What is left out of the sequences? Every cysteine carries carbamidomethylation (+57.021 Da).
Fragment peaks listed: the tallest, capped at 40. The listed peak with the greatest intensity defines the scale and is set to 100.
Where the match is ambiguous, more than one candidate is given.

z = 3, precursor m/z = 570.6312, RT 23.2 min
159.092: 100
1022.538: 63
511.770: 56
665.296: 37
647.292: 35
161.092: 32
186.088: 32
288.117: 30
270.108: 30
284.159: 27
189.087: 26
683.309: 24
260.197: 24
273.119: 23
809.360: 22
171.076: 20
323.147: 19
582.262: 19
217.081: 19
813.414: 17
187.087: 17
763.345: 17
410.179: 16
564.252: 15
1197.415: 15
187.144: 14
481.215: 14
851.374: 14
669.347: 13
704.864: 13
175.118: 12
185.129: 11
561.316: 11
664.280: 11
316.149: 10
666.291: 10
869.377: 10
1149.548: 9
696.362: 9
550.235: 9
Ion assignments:
  161.092 a2
  171.076 b2-H2O
  189.087 b2
  260.197 y2
  270.108 internal-ASE-H2O
  284.159 b3-H2O
  288.117 internal-ASE
  316.149 internal-SEV
  511.770 y9 2+
  550.235 internal-PNHNS
  664.280 internal-PNHNSN
  669.347 y12 2+
  704.864 y13 2+
  1022.538 y9
Proposed peptide: STIASEVPNHNSNVLK [high]
Molecular formula: C72H120N22O26
Monoisotopic mass: 1708.8744 Da
Error: -1.5 ppm
Intensity explained: 40%
Backbone bonds with an ion: 5 of 15
Precursor neutral mass: 1708.872 Da
Residues whose order the peaks leave open: S1-T2, S5-V7, P8-V14, L15-K16

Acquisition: Sample details: organism: Plasmodium falciparum. Proteins were proteolysed with trypsin. Note that fragmentation was by HCD.